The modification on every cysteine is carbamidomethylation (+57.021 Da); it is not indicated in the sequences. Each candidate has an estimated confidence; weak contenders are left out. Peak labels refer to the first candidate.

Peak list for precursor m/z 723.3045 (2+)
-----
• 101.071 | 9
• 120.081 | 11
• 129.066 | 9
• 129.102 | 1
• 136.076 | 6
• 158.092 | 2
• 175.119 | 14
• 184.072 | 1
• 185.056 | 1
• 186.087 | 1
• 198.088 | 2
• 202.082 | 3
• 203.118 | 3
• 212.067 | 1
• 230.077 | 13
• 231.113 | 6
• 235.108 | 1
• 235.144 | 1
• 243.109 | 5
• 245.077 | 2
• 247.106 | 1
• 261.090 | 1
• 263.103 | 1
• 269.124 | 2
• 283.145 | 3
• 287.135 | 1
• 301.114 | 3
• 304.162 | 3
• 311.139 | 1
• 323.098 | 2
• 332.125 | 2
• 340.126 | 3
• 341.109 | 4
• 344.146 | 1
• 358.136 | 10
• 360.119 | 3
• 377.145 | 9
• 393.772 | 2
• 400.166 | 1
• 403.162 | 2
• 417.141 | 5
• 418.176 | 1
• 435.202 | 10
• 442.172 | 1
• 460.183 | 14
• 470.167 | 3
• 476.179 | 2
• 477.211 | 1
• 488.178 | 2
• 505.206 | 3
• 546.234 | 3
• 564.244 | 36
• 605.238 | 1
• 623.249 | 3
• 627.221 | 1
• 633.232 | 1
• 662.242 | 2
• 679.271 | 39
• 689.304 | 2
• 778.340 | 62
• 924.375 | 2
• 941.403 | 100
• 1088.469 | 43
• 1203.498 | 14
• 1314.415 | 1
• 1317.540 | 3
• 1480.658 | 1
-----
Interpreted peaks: 175.119: y1 | 304.162: y2 | 435.202: y3 | 564.244: y4 | 679.271: y5 | 778.340: y6 | 941.403: y7 | 1088.469: y8 | 1203.498: y9 | 1317.540: y10 | 129.066: b2 | 243.109: b3 | 358.136: b4 | 505.206: b5 | 158.092: y1-NH3 | 287.135: y2-NH3 | 418.176: y3-NH3 | 546.234: y4-H2O | 662.242: y5-NH3 | 924.375: y7-NH3 | 340.126: b4-H2O | 341.109: b4-NH3 | 488.178: b5-NH3 | 101.071: a2 | 477.211: a5 | 186.087: AN internal | 202.082: ND-CO internal | 230.077: ND internal | 235.108: DF-CO internal | 245.077: DE internal | 261.090: EM internal | 263.103: DF internal | 283.145: FY-CO internal | 301.114: AND internal | 311.139: FY internal | 344.146: VDE internal | 377.145: NDF internal | 120.081: immonium F | 136.076: immonium Y
Interpretation: GANDFYVDEMER
Assignment confidence: 99%
Alternative assignments: nothing close
Modified residues: none; Chemical formula: C61H88N16O23S; Monoisotopic mass: 1444.5929 Da

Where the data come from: Biological source: Schistosoma mansoni. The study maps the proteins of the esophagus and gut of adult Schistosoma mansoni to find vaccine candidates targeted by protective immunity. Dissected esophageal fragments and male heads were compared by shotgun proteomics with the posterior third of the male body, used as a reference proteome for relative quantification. The sample: material: esophageal fragment; time: adult, 45 days after mouse infection. The peptides result from digestion with trypsin.